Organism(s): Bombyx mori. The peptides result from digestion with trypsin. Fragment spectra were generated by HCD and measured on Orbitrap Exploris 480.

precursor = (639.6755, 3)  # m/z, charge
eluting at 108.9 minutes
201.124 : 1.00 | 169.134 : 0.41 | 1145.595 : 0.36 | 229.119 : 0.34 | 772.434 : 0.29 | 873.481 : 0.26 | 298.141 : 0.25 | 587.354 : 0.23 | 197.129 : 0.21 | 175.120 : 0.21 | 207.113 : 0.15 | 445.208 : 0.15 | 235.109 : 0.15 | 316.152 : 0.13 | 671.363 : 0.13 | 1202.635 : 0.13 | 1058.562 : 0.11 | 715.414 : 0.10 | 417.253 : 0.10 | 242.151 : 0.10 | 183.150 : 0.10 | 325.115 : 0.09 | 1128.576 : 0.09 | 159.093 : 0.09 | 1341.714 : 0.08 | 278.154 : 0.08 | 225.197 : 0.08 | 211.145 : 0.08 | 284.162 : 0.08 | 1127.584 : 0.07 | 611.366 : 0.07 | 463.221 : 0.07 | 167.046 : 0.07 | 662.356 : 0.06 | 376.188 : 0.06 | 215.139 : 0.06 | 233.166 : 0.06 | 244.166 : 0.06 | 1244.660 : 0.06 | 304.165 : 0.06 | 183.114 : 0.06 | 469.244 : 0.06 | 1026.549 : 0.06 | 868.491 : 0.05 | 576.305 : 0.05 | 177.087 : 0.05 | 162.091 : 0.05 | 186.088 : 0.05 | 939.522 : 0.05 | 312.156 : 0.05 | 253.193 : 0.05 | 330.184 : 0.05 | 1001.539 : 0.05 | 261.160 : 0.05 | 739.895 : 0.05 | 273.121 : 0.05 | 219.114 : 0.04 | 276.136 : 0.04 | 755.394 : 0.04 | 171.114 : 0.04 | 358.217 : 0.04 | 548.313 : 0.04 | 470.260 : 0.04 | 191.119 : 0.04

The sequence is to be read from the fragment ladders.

The 3+ precursor ion, m/z 639.6755, has neutral mass 1916.005 Da.

The y ladder begins at 19.018 (water plus a proton) and is read from the C-terminus:
y1 175.120: +156.102 = R
y2 304.165: +129.045 = E
y? 587.354: +283.189 = a gap that this step does not resolve
y? 715.414: +128.060 = Q
y? 873.481: +158.067 = tentatively A + S, or G + T, order unknown
y? 1001.539: +128.058 = Q
y? 1058.562: +57.023 = G
y? 1244.660: +186.098 = tentatively W, or S + V, order unknown
y? 1341.714: +97.054 = P
MH+ exceeds the last y ion by 575.30, corresponding to a gap that this step does not resolve

b ladder, starting at 1.007 for a proton, read from the N-terminus:
b2 229.119: +228.112 = tentatively D + L/I, or E + V, or M + P, order unknown
b3 316.152: +87.033 = S
b4 463.221: +147.069 = F
b5 576.305: +113.084 = L/I
b7 772.434: +196.129 = tentatively P + V, order unknown
b? 1145.595: +373.161 = a gap that this step does not resolve

Given the precursor mass, the b ion at 772.434 and the y ion at 1244.660 break bonds that are 99.07 apart: V
Given the precursor mass, the b ion at 772.434 and the y ion at 1058.562 break bonds that are 87.02 apart: S
Given the precursor mass, the b ion at 1145.595 and the y ion at 873.481 break bonds that are 101.06 apart: T
Given the precursor mass, the b ion at 1145.595 and the y ion at 715.414 break bonds that are 57.01 apart: G

Sequence with mass gaps: <228.112>SFLPVSGQTGQ<283.189>ER. L is written for L/I.

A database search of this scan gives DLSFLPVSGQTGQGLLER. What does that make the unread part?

228.112: DL, 228.111 by calculation
283.189: GLL, 283.190 by calculation
Total: 1916.000 Da calculated, 1916.005 Da from the precursor.

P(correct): 99%
What each peak is:
* 169.134 = internal PV-CO
* 171.114 = internal GL
* 175.120 = y1+
* 183.150 = internal LP-CO
* 186.088 = internal GQ
* 197.129 = internal PV
* 201.124 = a2+
* 207.113 = internal SF-CO
* 211.145 = internal LP
* 229.119 = b2+
* 233.166 = internal FL-CO
* 235.109 = internal SF
* 261.160 = internal FL
* 273.121 = internal SGQ
* 284.162 = internal PVS
* 298.141 = b3-H2O+
* 304.165 = y2+
* 316.152 = b3+
* 445.208 = b4-H2O+
* 463.221 = b4+
* 469.244 = internal PVSGQ
* 548.313 = a5+
* 576.305 = b5+
* 587.354 = y5+
* 662.356 = y13-H2O++
* 671.363 = y13++
* 715.414 = y6+
* 772.434 = b7+
* 873.481 = y8+
* 1001.539 = y9+
* 1058.562 = y10+
* 1127.584 = b11-H2O+
* 1145.595 = b11+
* 1244.660 = y12+
* 1341.714 = y13+